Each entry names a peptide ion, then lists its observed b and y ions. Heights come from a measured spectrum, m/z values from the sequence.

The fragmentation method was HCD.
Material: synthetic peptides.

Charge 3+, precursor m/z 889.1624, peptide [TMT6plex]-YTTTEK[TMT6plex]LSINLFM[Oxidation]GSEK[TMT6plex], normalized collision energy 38
1. 376.28; 47 y1+
2. 393.23; 28 b1+
3. 494.28; 13 b2+
4. 505.32; 20 y2+
5. 591.84; 36 b6++
6. 592.35; 28 y3+
7. 595.33; 9 b3+
8. 648.38; 32 b7++
9. 649.37; 56 y4+
10. 691.90; 69 b8++
11. 696.38; 6 b4+
12. 748.44; 33 b9++
13. 805.46; 100 b10++
14. 825.42; 21 b5+
15. 862.01; 46 b11++
16. 935.54; 20 b12++
17. 943.48; 6 y6+
18. 1182.68; 4 b6+

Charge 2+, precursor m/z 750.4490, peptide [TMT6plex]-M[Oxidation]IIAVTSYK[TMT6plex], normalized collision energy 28
1. 376.28; 47 y1+
2. 377.21; 71 b1+
3. 490.29; 53 b2+
4. 603.37; 52 b3+
5. 626.37; 44 y3+
6. 674.41; 38 b4+
7. 727.42; 100 y4+
8. 773.48; 38 b5+
9. 826.49; 48 y5+
10. 874.53; 12 b6+
11. 897.52; 82 y6+
12. 961.56; 6 b7+
13. 1010.61; 48 y7+
14. 1123.69; 31 y8+

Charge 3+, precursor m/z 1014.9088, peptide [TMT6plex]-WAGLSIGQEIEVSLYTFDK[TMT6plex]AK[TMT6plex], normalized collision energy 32
1. 376.28; 86 y1+
2. 402.79; 100 y3++
3. 416.25; 36 b1+
4. 447.31; 28 y2+
5. 460.30; 11 y4++
6. 487.29; 33 b2+
7. 533.84; 8 y5++
8. 544.31; 31 b3+
9. 584.36; 22 y6++
10. 657.39; 56 b4+
11. 665.89; 25 y7++
12. 722.43; 17 y8++
13. 744.42; 69 b5+
14. 765.95; 31 y9++
15. 804.57; 39 y3+
16. 815.48; 28 y10++
17. 857.51; 64 b6+
18. 880.01; 19 y11++
19. 914.53; 31 b7+
20. 919.60; 28 y4+
21. 936.55; 19 y12++
22. 1001.07; 11 y13++
23. 1042.59; 31 b8+
24. 1066.67; 33 y5+
25. 1093.61; 33 y15++
26. 1150.15; 14 y16++
27. 1167.71; 56 y6+
28. 1171.63; 67 b9+
29. 1193.67; 25 y17++
30. 1250.21; 8 y18++
31. 1278.72; 25 y19++
32. 1284.71; 28 b10+
33. 1298.71; 14 b19++
34. 1314.24; 11 y20++
35. 1330.78; 58 y7+
36. 1334.23; 14 b20++
37. 1413.76; 31 b11+
38. 1512.83; 17 b12+
39. 1530.89; 56 y9+
40. 1629.96; 17 y10+
41. 1759.00; 19 y11+

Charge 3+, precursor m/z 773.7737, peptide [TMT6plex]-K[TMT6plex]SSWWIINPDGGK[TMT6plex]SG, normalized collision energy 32
1. 294.22; 1 b1++
2. 337.73; 1 b2++
3. 381.25; 5 b3++
4. 423.73; 22 y7++
5. 474.29; 26 b4++
6. 480.75; 3 y8++
7. 520.33; 2 y3+
8. 567.33; 96 b5++
9. 577.35; 4 y4+
10. 587.43; 3 b1+
11. 623.87; 100 b6++
12. 634.37; 32 y5+
13. 680.41; 36 b7++
14. 737.43; 33 b8++
15. 749.40; 13 y6+
16. 761.49; 2 b3+
17. 843.47; 1 b10++
18. 846.45; 54 y7+
19. 947.57; 5 b4+
20. 960.49; 20 y8+
21. 1073.58; 11 y9+
22. 1133.65; 7 b5+
23. 1186.66; 2 y10+
24. 1246.73; 6 b6+
25. 1359.82; 3 b7+
26. 1473.86; 2 b8+

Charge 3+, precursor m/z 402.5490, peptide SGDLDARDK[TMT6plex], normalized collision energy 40
1. 145.06; 40 b2+
2. 246.15; 7 y2++
3. 260.09; 13 b3+
4. 324.21; 5 y3++
5. 359.72; 100 y4++
6. 376.28; 32 y1+
7. 417.24; 16 y5++
8. 473.78; 15 y6++
9. 491.30; 36 y2+
10. 531.29; 6 y7++
11. 559.80; 7 y8++

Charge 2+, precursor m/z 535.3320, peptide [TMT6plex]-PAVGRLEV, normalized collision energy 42
1. 118.09; 22 y1+
2. 355.73; 93 b5++
3. 398.26; 100 b2+
4. 476.79; 32 b7++
5. 497.33; 93 b3+
6. 554.35; 40 b4+
7. 573.34; 32 y5+
8. 672.40; 33 y6+
9. 743.44; 28 y7+

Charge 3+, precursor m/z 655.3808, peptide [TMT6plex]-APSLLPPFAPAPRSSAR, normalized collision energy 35
1. 175.12; 32 y1+
2. 246.16; 2 y2+
3. 301.21; 87 b1+
4. 333.19; 2 y3+
5. 337.19; 4 y6++
6. 398.26; 2 b2+
7. 420.22; 5 y4+
8. 421.24; 15 y8++
9. 456.75; 8 y9++
10. 485.29; 19 b3+
11. 530.29; 1 y10++
12. 578.81; 14 y11++
13. 598.38; 85 b4+
14. 627.34; 100 y12++
15. 673.37; 4 y6+
16. 683.88; 11 y13++
17. 711.46; 100 b5+
18. 740.43; 4 y14++
19. 744.41; 1 y7+
20. 783.94; 5 y15++
21. 832.47; 75 y16++
22. 841.46; 19 y8+
23. 859.99; 2 b15++
24. 912.50; 5 y9+
25. 1059.57; 4 y10+
26. 1123.67; 2 b9+
27. 1156.62; 14 y11+
28. 1253.67; 27 y12+
29. 1366.76; 2 y13+

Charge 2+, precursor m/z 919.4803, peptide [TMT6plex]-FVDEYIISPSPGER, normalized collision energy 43
1. 175.12; 75 y1+
2. 304.16; 5 y2+
3. 361.18; 4 y3+
4. 377.24; 100 b1+
5. 458.24; 40 y4+
6. 476.31; 26 b2+
7. 545.27; 4 y5+
8. 591.33; 82 b3+
9. 624.32; 2 y11++
10. 642.32; 23 y6+
11. 720.38; 67 b4+
12. 729.35; 14 y7+
13. 842.44; 9 y8+
14. 883.44; 47 b5+
15. 955.52; 6 y9+
16. 996.52; 15 b6+
17. 1109.61; 2 b7+
18. 1118.58; 6 y10+
19. 1196.64; 2 b8+
20. 1247.63; 10 y11+
21. 1362.65; 2 y12+
22. 1461.72; 2 y13+

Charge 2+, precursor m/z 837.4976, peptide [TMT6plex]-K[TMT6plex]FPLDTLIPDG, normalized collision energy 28
1. 288.12; 38 y3+
2. 401.20; 3 y4+
3. 530.33; 14 b5++
4. 580.86; 11 b6++
5. 587.43; 1 b1+
6. 637.40; 66 b7++
7. 693.94; 100 b8++
8. 734.50; 2 b2+
9. 742.47; 1 b9++
10. 799.98; 5 b10++
11. 1059.66; 2 b5+
12. 1273.79; 6 b7+
13. 1386.88; 15 b8+

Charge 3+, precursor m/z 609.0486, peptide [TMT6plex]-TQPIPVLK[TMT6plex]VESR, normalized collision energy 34
1. 175.12; 21 y1+
2. 262.15; 86 y2+
3. 331.22; 24 b1+
4. 391.19; 3 y3+
5. 424.26; 4 y5++
6. 459.28; 100 b2+
7. 480.81; 4 y6++
8. 490.26; 6 y4+
9. 556.33; 4 b3+
10. 578.87; 51 y8++
11. 668.44; 19 b8++
12. 669.41; 34 b4+
13. 683.93; 54 y10++
14. 717.98; 13 b9++
15. 747.96; 10 y11++
16. 782.50; 86 b10++
17. 826.01; 22 b11++
18. 847.52; 5 y5+
19. 865.53; 6 b6+
20. 960.60; 4 y6+
21. 1156.73; 32 y8+
22. 1366.86; 3 y10+

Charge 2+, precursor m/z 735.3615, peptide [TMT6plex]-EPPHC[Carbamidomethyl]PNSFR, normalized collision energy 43
1. 175.12; 41 y1+
2. 322.19; 8 y2+
3. 359.21; 100 b1+
4. 409.22; 11 y3+
5. 425.71; 11 b5++
6. 456.27; 41 b2+
7. 459.21; 13 y7++
8. 507.73; 14 y8++
9. 556.26; 15 y9++
10. 620.32; 74 y5+
11. 690.38; 10 b4+
12. 780.35; 51 y6+
13. 917.40; 23 y7+
14. 1014.46; 37 y8+
15. 1111.51; 73 y9+